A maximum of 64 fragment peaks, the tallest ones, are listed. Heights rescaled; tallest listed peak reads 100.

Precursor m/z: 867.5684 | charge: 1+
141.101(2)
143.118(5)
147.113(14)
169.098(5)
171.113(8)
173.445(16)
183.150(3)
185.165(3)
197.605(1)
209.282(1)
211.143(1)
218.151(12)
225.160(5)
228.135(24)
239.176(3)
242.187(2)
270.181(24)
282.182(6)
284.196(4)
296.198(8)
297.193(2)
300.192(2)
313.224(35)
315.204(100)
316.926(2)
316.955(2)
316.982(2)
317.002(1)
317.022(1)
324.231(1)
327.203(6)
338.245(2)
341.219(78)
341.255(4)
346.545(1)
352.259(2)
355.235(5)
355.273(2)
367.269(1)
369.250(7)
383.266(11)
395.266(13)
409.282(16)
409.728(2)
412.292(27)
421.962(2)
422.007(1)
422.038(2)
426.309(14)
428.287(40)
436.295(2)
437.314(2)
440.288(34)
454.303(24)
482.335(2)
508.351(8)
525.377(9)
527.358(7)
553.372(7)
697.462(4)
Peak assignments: y3 315.204, b4 341.219, y4 428.287, a4 313.224, b5 440.288, a5 412.292, internal-VGL 270.181, b3 228.135, y1 147.113, y2 218.151, internal-GLVL 383.266, a6 525.377, b2 171.113, b6 553.372, internal-VGLV 369.250, y5 527.358, internal-LPA 282.182, a2 143.118, internal-PA 169.098, y7 697.462, internal-LP-CO 183.150, y3-H2O 297.193, internal-PA-CO 141.101, internal-LP 211.143
Proposed peptide: AVGLVLPAK
Chance of being right: 99%
Lower-ranked matches: none in contention
Modifications: none | Chemical formula: C41H74N10O10 | Calculated mass: 866.5589 Da | Precursor mass error: +2.5 ppm | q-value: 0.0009 | Protein: Short-chain dehydrogenase/reductase 3 (DHRS3, O75911) | Residues: 24-32 | Organism: Homo sapiens | Measured neutral mass: 866.561 Da

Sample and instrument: Origin (species): Homo sapiens. Prep note: protease digestion skipped. Tandem mass spectra were obtained on Orbitrap Fusion.